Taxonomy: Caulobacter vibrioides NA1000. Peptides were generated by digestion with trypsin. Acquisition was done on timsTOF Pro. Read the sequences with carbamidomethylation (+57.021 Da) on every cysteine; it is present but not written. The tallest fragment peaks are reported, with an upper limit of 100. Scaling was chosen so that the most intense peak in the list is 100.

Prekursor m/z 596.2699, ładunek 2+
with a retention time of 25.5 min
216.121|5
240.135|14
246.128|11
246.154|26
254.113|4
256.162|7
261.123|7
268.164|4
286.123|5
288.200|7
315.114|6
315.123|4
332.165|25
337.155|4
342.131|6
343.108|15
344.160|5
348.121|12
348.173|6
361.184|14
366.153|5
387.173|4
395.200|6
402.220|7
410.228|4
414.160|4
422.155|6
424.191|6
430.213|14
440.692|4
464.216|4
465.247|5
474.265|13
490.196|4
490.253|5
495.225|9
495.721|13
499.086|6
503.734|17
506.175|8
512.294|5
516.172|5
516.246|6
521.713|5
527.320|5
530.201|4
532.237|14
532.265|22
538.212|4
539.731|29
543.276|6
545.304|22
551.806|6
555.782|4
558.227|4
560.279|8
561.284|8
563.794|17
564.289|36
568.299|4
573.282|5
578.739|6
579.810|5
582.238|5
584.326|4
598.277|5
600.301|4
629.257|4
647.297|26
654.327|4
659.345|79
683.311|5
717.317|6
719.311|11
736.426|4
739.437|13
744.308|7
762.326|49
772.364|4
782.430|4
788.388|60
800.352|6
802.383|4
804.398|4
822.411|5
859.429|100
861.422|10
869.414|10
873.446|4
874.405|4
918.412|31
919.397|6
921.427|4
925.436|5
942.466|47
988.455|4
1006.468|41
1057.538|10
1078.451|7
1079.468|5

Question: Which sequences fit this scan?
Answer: ICGVDDEDLR [very high]

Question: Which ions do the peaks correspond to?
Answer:
ion	m/z
y(2)	288.200
y(4)	532.265
y(5)	647.297
y(6)	762.326
y(8)	918.412
y(9)	1078.451
y(9)++	539.731
b(4)	430.213
y(6)-H2O	744.308
a(2)	246.128
Likely interfering peptide: ALM(ox)AENALDAR, charge 2, m/z 595.79; its peaks: y(2) 246.154, b(3) 332.165, y(3) 361.184, y(4) 474.265, y(5) 545.304, y(6) 659.345, b(7) 717.317, y(7) 788.388, y(8) 859.429